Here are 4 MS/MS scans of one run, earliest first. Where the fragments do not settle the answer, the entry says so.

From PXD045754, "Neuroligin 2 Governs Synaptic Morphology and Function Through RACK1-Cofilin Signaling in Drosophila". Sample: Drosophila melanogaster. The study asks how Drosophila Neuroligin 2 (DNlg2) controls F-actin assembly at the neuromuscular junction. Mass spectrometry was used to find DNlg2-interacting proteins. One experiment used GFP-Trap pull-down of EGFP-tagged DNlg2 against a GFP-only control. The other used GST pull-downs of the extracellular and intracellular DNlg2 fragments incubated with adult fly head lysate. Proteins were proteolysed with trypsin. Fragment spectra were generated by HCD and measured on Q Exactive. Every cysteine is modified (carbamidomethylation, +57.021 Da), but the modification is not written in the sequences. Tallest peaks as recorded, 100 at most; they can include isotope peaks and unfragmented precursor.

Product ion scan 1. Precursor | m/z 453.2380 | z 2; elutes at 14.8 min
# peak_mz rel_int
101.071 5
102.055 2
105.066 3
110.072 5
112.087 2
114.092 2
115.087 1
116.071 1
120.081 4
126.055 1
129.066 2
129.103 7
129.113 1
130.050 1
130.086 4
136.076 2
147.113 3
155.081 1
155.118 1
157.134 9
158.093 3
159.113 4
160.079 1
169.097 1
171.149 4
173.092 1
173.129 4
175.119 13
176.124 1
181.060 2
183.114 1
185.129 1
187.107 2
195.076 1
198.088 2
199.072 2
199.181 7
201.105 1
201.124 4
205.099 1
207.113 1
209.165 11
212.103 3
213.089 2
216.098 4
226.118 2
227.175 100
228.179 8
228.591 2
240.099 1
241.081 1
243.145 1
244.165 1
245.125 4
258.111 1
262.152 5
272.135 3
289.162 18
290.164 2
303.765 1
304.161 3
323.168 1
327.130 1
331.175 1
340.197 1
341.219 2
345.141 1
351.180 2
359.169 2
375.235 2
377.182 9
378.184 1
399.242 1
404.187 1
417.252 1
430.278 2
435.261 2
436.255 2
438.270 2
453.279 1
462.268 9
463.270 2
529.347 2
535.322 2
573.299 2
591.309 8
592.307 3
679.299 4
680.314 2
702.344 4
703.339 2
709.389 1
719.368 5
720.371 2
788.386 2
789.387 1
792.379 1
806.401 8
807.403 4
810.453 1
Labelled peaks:
* 175.12 = y1
* 289.16 = y2
* 404.19 = y3
* 679.30 = y6
* 792.38 = y7
* 227.18 = b2
* 158.09 = y1-NH3
* 272.14 = y2-NH3
* 209.17 = b2-H2O
* 199.18 = a2
* 173.13 = LS-CO internal
* 183.11 = LS-H2O internal
* 201.12 = LS internal
* 112.09 = R-NH3 immonium
* 129.11 = R immonium
* 176.12 = y1 isotope
* 228.18 = b2 isotope
* 290.16 = y2 isotope
Rank 1: ILSSTN[+0.9840]NR
How sure: favoured, 75%
Could also be: EGKESLSR, outside chance, 15%
Precursor neutral mass: 904.461 Da

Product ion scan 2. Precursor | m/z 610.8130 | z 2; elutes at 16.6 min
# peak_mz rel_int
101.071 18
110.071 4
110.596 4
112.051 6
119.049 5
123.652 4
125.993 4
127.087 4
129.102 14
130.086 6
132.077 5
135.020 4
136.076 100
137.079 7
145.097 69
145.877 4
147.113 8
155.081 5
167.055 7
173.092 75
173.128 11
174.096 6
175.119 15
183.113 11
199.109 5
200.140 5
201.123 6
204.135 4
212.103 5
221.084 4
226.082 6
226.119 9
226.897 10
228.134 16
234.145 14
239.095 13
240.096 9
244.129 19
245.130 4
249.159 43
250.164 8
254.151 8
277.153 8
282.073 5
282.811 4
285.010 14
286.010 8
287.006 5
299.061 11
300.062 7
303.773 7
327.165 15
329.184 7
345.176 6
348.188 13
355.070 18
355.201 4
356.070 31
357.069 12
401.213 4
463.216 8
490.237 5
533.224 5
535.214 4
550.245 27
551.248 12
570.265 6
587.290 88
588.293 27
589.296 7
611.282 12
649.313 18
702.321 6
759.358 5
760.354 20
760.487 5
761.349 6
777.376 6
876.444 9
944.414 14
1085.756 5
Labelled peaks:
* 147.11 = y1
* 234.15 = y2
* 348.19 = y3
* 463.22 = y4
* 550.25 = y5
* 649.31 = y6
* 777.38 = y7
* 876.44 = y8
* 173.09 = b2
* 244.13 = b3
* 345.18 = b4
* 129.10 = y1-H2O
* 130.09 = y1-NH3
* 533.22 = y5-NH3
* 759.36 = y7-H2O
* 760.35 = y7-NH3
* 155.08 = b2-H2O
* 226.12 = b3-H2O
* 327.17 = b4-H2O
* 145.10 = a2
* 329.18 = TVQ internal
* 101.07 = Q immonium
* 174.10 = b2 isotope
* 245.13 = b3 isotope
* 551.25 = y5 isotope
Rank 1: TAATVQVSN[+0.9840]NSK
How sure: probable, 90%
Could also be: TAATVQVSNN[+0.9840]SK, outside chance, 10%
Error: +5.7 ppm
Matched intensity: 38%
Source protein: Phosrestin-1 (Arr2, P19107)
Residues: 213-224
Taxon: Drosophila melanogaster
Precursor neutral mass: 1219.611 Da

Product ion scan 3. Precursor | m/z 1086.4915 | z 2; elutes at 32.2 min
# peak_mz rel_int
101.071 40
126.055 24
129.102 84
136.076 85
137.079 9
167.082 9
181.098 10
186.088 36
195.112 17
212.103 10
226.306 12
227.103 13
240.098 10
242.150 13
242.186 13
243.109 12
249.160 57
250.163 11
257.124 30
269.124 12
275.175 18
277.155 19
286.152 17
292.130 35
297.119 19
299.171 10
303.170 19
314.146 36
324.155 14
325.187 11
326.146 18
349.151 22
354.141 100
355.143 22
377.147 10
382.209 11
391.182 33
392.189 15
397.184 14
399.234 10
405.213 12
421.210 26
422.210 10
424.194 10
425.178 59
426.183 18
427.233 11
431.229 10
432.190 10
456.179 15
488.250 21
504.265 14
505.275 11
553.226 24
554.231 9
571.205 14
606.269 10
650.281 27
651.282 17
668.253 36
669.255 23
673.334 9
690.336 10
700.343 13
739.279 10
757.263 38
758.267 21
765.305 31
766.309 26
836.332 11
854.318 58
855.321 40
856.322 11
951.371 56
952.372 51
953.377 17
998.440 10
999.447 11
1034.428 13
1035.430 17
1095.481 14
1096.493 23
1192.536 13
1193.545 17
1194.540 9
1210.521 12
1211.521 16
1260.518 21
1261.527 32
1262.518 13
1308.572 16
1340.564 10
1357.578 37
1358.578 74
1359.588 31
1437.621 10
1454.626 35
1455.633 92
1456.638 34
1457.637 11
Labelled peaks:
* 391.18 = y3
* 504.27 = y4
* 690.34 = y6
* 1034.43 = y10
* 1260.52 = y12
* 1357.58 = y13
* 1454.63 = y14
* 277.16 = b2
* 405.21 = b3
* 1340.56 = y13-NH3
* 700.34 = b8-H2O
* 249.16 = a2
* 101.07 = Q immonium
* 136.08 = Y immonium
* 137.08 = Y immonium isotope
* 250.16 = a2 isotope
* 392.19 = y3 isotope
* 1261.53 = y12 isotope
Rank 1: LYQGAGGAPPPEGGDDADLKDE
How sure: secure, 99%
Could also be: none in contention
Error: +1.4 ppm
Matched intensity: 20%
Source protein: Endoplasmic reticulum chaperone BiP (Hsc70-3, P29844)
Residues: 634-655
Taxon: Drosophila melanogaster
Precursor neutral mass: 2170.968 Da

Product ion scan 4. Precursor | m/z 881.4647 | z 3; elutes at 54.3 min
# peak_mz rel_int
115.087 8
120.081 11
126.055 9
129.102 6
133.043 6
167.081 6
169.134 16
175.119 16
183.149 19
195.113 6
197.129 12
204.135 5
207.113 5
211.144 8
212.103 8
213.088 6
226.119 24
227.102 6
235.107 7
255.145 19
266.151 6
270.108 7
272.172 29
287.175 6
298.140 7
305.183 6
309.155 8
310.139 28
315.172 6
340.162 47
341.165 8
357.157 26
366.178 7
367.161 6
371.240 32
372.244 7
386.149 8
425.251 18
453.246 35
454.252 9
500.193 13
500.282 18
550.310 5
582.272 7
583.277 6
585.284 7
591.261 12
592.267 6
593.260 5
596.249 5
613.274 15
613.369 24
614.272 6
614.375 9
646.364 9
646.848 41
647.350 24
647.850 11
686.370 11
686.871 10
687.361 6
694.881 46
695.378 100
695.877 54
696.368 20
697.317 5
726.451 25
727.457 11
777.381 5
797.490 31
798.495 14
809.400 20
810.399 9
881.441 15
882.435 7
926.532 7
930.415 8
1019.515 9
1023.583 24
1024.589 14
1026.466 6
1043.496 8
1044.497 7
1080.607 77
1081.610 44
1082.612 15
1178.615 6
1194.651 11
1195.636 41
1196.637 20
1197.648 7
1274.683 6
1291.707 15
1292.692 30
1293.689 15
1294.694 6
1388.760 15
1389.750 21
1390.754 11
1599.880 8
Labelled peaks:
* 175.12 = y1
* 272.17 = y2
* 371.24 = y3
* 500.28 = y4
* 613.37 = y5
* 726.45 = y6
* 797.49 = y7
* 926.53 = y8
* 1023.58 = y9
* 1080.61 = y10
* 1195.64 = y11
* 1292.69 = y12
* 646.85 = y12++
* 1389.75 = y13
* 695.38 = y13++
* 1599.88 = y15
* 235.11 = b2
* 591.26 = b5
* 930.42 = b8
* 1043.50 = b9
* 255.15 = y2-NH3
* 1178.62 = y11-NH3
* 1274.68 = y12-H2O
* 686.37 = y13-H2O++
* 1026.47 = b9-NH3
* 207.11 = a2
* 169.13 = PV-CO internal
* 183.15 = IP-CO internal
* 195.11 = PP internal
* 197.13 = PV internal
* 211.14 = IP internal
* 213.09 = PN[+0.9840] internal
* 226.12 = PQ internal
* 227.10 = PE internal
* 270.11 = PN[+0.9840]G internal
* 298.14 = PEA internal
* 310.14 = PPN[+0.9840] internal
* 340.16 = PQN internal
* 357.16 = PVC internal
* 367.16 = PPN[+0.9840]G internal
* 386.15 = CPQ internal
* 453.25 = PQNI internal
* 500.19 = CPQN internal
* 582.27 = PVCPQ internal
* 593.26 = PPN[+0.9840]GPE internal
* 120.08 = F immonium
* 133.04 = C(cam) immonium
* 341.17 = PQN internal isotope
* 372.24 = y3 isotope
* 454.25 = PQNI internal isotope
* 592.27 = b5 isotope
* 614.38 = y5 isotope
* 647.35 = y12++ isotope
* 647.85 = y12++ 2nd isotope
* 686.87 = y13-H2O++ isotope
* 695.88 = y13++ isotope
* 727.46 = y6 isotope
* 798.50 = y7 isotope
* 1024.59 = y9 isotope
* 1044.50 = b9 isotope
* 1081.61 = y10 isotope
* 1082.61 = y10 2nd isotope
* 1196.64 = y11 isotope
* 1197.65 = y11 2nd isotope
* 1293.69 = y12 isotope
* 1294.69 = y12 2nd isotope
* 1390.75 = y13 isotope
Rank 1: FSPVCPQNIPIPPN[+0.9840]GPEALLEVPR
How sure: favoured, 75%
Could also be: FSPVCPQNIPIPPNGPEALLEVPR at M+1, outside chance, 15%
Source protein: Neuroligin (Nlg2, Q6NR70)
Residues: 239-262
Taxon: Drosophila melanogaster
Precursor neutral mass: 2641.372 Da